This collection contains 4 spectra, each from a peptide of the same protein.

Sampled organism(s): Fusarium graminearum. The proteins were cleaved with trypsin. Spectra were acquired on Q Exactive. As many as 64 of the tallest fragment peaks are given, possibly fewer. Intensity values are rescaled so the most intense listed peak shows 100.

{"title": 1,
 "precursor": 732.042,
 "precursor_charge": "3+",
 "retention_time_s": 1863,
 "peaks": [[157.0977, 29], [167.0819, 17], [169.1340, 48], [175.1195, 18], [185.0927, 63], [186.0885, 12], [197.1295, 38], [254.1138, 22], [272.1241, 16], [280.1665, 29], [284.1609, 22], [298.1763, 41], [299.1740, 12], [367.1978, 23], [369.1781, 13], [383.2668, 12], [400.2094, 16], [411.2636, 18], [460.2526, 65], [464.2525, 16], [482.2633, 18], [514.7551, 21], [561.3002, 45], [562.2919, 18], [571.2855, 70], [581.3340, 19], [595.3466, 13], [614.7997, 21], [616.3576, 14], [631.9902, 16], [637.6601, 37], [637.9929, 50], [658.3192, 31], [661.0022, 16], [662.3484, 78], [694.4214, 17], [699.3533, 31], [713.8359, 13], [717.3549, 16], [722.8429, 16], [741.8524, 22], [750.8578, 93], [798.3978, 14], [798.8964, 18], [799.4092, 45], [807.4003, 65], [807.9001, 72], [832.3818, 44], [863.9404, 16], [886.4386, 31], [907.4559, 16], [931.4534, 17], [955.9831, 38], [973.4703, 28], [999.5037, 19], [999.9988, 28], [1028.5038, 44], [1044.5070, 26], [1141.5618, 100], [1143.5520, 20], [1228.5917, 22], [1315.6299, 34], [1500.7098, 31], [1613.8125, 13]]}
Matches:
  VPSPSIIGQSSPASSHTTPTSR | secure, 99%
Annotation:
y11	1141.5618
y15++	750.8578
y6	662.3484
y16++ iso1	807.9001
y11++	571.2855
y16++	807.4003
y4	460.2526
int. PS	185.0927
y19+++ iso1	637.9929
a2	169.1340
y5	561.3002
y7	799.4092
int. PSI	298.1763
y19++	955.9831
b2	197.1295
y19+++	637.6601
y13	1315.6299
y8	886.4386
y15	1500.7098
y13++	658.3192
int. PSI-H2O	280.1665
int. PS-CO	157.0977
y20++ iso1	999.9988
y9	973.4703
y10	1044.5070
b3	284.1609
y12	1228.5917
int. SPS-H2O	254.1138
y15-H2O++	741.8524
y12++	614.7997
b6	581.3340
y20++	999.5037
int. PSII	411.2636
y16-NH3++	798.8964
int. PSPSI	482.2633
y1	175.1195
b7	694.4214
int. PS-H2O	167.0819
y17++	863.9404
int. SPS	272.1241
y7++	400.2094
y18++	907.4559
y16-H2O++	798.3978
y16	1613.8125
int. PSPS	369.1781
y14-NH3++	713.8359
int. PSPSII	595.3466
int. IGQ	299.1740
int. GQ	186.0885

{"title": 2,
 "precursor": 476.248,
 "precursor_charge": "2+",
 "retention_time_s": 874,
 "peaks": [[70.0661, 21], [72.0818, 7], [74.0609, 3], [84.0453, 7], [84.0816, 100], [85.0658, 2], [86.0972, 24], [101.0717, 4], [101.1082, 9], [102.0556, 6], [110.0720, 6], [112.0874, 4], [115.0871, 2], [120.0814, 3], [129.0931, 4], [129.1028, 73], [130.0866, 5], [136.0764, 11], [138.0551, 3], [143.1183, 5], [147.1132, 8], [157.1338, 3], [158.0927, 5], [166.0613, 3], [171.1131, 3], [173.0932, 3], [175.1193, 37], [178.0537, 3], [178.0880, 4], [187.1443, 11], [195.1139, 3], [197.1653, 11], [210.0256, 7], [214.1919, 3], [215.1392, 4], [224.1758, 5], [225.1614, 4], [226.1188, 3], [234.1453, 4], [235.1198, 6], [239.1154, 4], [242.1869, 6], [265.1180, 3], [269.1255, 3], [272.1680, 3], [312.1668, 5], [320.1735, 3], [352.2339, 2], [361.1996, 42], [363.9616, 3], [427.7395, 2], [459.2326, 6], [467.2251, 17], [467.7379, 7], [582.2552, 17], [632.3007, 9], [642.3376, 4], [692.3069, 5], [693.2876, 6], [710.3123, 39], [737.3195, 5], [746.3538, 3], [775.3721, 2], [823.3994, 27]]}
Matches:
  KLQDYER | secure, 99%
Annotation:
immonium K-NH3	84.0816
y5	710.3123
y1	175.1193
y6	823.3994
immonium L/I	86.0972
y4	582.2552
y3	467.2251
immonium Y	136.0764
a1	101.1082
immonium E-H2O	84.0453
parent-NH3++	467.7379
y5-NH3	693.2876
immonium E	102.0556
b2	242.1869
y5-H2O	692.3069
b2-H2O	224.1758
y1-NH3	158.0927
b2-NH3	225.1614
immonium Q	101.0717
immonium R-NH3	112.0874
a2	214.1919
b3-H2O	352.2339

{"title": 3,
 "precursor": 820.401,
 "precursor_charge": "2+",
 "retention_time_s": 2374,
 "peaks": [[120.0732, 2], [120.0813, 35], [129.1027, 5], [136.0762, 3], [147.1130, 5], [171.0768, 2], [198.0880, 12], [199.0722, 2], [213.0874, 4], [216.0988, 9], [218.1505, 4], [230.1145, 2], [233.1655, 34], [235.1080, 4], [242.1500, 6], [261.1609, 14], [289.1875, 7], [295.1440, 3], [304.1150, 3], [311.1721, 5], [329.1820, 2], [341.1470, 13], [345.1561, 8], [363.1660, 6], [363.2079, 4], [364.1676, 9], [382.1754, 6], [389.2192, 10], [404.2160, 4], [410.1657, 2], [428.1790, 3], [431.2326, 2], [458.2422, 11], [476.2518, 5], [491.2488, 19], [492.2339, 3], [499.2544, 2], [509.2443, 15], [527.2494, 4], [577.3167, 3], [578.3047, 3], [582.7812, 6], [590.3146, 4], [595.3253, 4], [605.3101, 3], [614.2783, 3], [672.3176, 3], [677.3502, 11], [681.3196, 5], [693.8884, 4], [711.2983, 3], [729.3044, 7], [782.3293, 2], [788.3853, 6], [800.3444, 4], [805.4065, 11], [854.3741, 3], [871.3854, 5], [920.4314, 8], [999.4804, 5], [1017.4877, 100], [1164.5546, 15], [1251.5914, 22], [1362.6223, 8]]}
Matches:
  FLQSFPDQSVSDAAK | secure, 99%
Annotation:
y10	1017.4877
immonium F	120.0813
a2	233.1655
y12	1251.5914
y5	491.2488
y11	1164.5546
y10++	509.2443
b2	261.1609
int. PDQ	341.1470
int. QS-H2O	198.0880
b4-H2O	458.2422
y8	805.4065
y7	677.3502
b3	389.2192
int. QS	216.0988
int. QSF-H2O	345.1561
y13-NH3	1362.6223
y9	920.4314
y3	289.1875
y8-NH3	788.3853
int. LQ	242.1500
int. QSF	363.1660
y11++	582.7812
y10-H2O	999.4804
b4	476.2518
y1	147.1130
int. LQS-H2O	311.1721
y1-H2O	129.1027
y13-H2O++	681.3196
y6	590.3146
int. PDQSV	527.2494
int. PD	213.0874
y4	404.2160
int. SF	235.1080
y2	218.1505
int. PDQS	428.1790
b5-H2O	605.3101
int. PDQSVS	614.2783
int. LQS	329.1820

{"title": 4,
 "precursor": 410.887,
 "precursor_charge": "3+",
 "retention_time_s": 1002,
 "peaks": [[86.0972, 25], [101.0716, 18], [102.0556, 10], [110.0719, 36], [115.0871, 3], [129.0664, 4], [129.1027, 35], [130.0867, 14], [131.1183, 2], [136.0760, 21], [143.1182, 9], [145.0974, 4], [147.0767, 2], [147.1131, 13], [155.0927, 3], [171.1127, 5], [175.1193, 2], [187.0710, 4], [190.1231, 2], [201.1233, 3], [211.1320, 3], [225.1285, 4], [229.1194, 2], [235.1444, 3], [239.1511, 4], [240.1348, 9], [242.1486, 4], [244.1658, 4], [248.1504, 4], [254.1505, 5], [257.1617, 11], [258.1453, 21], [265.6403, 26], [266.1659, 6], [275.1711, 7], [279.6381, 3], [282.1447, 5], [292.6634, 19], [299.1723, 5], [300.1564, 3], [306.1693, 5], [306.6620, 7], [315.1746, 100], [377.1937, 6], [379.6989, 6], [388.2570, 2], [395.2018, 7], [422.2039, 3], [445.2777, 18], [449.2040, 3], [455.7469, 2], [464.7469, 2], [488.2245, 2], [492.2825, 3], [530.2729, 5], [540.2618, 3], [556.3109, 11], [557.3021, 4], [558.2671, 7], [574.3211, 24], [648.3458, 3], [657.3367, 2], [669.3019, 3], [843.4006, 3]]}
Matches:
  HKEYVEGLQK | secure, 99%
Annotation:
immonium H	110.0719
y1-H2O	129.1027
immonium L/I	86.0972
y5	574.3211
immonium Y	136.0760
y2-NH3	258.1453
y4	445.2777
immonium Q	101.0716
y1-NH3	130.0867
y1	147.1131
y5-H2O	556.3109
y2-H2O	257.1617
immonium E	102.0556
int. GL-CO	143.1182
y2	275.1711
b3	395.2018
b4	558.2671
b3-H2O	377.1937
int. EGL-H2O	282.1447
int. GLQ	299.1723
int. GL	171.1127
a4	530.2729
int. LQ	242.1486
b2-H2O	248.1504
int. EG	187.0710
int. VE-CO	201.1233
b4++	279.6381
b7	843.4006
int. EGL	300.1564
int. YVEG	449.2040
b4-H2O	540.2618
b7++	422.2039
b5	657.3367
int. VE	229.1194
y3	388.2570

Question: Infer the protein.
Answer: BZIP domain-containing protein (FUG_LOCUS18572, A0A679PH60, Gibberella zeae).

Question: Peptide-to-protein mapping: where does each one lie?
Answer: HKEYVEGLQK (28-37), KLQDYER (38-44), FLQSFPDQSVSDAAK (84-98), VPSPSIIGQSSPASSHTTPTSR (241-262).

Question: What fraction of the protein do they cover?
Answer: Coverage 20% (54/268 residues).